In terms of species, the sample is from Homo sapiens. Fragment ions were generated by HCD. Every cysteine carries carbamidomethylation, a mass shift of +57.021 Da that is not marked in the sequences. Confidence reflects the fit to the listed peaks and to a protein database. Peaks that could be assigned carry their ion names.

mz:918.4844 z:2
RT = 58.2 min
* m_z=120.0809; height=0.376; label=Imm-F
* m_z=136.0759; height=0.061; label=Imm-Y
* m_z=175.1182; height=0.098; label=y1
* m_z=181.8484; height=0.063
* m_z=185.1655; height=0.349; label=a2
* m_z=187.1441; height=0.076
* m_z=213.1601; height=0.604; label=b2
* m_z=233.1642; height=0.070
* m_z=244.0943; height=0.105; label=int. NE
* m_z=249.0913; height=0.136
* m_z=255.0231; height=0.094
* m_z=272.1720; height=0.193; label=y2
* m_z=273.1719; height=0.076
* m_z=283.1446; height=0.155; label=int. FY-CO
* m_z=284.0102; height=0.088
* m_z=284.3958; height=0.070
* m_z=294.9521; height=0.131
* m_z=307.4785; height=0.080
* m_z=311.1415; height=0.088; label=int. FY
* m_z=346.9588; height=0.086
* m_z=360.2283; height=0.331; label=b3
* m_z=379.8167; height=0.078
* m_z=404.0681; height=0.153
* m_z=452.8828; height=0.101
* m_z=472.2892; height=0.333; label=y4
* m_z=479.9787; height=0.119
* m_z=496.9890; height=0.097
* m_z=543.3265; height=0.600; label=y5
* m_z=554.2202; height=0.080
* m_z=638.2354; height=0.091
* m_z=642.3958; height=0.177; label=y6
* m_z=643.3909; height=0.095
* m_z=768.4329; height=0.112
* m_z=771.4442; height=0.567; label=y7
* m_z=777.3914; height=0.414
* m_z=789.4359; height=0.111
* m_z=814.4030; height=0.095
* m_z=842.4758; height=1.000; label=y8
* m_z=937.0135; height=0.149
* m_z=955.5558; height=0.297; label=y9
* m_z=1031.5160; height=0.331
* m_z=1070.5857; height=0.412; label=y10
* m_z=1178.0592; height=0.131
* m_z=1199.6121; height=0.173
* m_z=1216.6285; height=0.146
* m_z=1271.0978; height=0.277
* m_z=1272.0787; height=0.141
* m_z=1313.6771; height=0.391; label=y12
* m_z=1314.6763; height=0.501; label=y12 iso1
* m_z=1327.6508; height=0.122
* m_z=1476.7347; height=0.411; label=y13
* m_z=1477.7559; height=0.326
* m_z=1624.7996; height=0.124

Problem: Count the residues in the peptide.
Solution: 16 residues in total.

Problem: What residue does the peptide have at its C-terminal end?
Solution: Arginine, written R.

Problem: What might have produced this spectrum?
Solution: VLFYNEDLAEVASLPR
Assignment confidence: 0.99
Alternatives: -

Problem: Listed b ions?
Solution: b2 and b3.

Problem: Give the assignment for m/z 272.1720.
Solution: Assignment for m/z 272.1720: y2, i.e. the last 2 residues (PR), charge 1+.

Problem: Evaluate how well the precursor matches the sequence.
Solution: Calculation gives m/z 918.4805, hence an error of +4.2 ppm.